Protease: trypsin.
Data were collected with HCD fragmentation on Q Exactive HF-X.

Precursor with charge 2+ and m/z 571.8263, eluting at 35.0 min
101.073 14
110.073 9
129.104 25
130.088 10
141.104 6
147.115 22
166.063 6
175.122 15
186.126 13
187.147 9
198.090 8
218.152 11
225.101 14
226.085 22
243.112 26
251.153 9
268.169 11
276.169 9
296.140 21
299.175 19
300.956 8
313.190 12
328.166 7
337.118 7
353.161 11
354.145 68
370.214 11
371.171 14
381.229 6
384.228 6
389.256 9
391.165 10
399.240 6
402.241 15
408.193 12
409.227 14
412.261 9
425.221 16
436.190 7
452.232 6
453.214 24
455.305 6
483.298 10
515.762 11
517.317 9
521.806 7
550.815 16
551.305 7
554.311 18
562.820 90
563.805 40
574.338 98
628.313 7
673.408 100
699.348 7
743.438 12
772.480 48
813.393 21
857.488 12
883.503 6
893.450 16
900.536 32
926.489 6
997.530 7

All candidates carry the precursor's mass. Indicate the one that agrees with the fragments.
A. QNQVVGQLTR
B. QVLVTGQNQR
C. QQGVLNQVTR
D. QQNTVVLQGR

Candidate A.

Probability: 0.99
Labelled peaks: {"101.073": "a1", "175.122": "y1", "225.101": "b2-H2O", "226.085": "b2-NH3", "243.112": "b2", "276.169": "y2", "299.175": "int(GQL)", "353.161": "b3-H2O", "354.145": "b3-NH3", "371.171": "b3", "384.228": "int(QVVG)", "389.256": "y3", "452.232": "b4-H2O", "453.214": "b4-NH3", "517.317": "y4", "551.305": "b5-H2O", "562.820": "p-H2O^2+", "574.338": "y5", "673.408": "y6", "772.480": "y7", "883.503": "y8-NH3", "900.536": "y8"}